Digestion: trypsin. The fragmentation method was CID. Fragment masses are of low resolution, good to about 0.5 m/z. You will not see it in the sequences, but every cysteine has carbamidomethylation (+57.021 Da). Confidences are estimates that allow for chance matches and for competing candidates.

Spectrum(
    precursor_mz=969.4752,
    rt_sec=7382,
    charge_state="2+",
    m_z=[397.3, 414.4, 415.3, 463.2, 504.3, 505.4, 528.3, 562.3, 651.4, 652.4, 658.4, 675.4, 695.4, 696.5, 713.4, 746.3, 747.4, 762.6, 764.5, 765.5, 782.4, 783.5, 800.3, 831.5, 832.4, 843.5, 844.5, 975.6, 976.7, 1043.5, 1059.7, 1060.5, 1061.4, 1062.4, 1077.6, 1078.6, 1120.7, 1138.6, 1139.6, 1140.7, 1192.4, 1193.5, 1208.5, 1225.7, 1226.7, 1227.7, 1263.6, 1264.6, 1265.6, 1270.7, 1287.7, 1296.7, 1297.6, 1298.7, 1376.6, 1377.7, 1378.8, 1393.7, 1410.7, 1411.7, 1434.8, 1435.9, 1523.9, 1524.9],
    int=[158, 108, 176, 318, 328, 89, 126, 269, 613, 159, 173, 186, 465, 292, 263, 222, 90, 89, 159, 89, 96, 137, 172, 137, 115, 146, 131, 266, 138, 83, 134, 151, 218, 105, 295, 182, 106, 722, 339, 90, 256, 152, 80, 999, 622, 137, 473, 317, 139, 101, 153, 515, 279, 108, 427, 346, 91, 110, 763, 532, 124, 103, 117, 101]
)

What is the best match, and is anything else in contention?
EVWINASYNPIFNADGK [confident]

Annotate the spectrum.
m/z 397.3: b3-H2O
m/z 415.3: b3
m/z 504.3: y5
m/z 505.4: y5 13C
m/z 528.3: b4
m/z 651.4: y6
m/z 652.4: y6 13C
m/z 695.4: b6-H2O
m/z 713.4: b6
m/z 762.6: y14 2+
m/z 764.5: y7
m/z 765.5: y7 13C
m/z 782.4: b7-H2O
m/z 783.5: b7-NH3
m/z 800.3: b7
m/z 843.5: y8-H2O
m/z 975.6: y9
m/z 976.7: y9 13C
m/z 1060.5: b9-NH3
m/z 1077.6: b9
m/z 1078.6: b9 13C
m/z 1138.6: y10
m/z 1139.6: y10 13C
m/z 1225.7: y11
m/z 1226.7: y11 13C
m/z 1270.7: b11-NH3
m/z 1287.7: b11
m/z 1296.7: y12
m/z 1297.6: y12 13C
m/z 1393.7: y13-NH3
m/z 1410.7: y13
m/z 1411.7: y13 13C
m/z 1434.8: b12
m/z 1435.9: b12 13C
m/z 1523.9: y14
m/z 1524.9: y14 13C

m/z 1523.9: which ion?
That's y14 at m/z 1523.9, in other words the last 14 residues (INASYNPIFNADGK), charge 1+.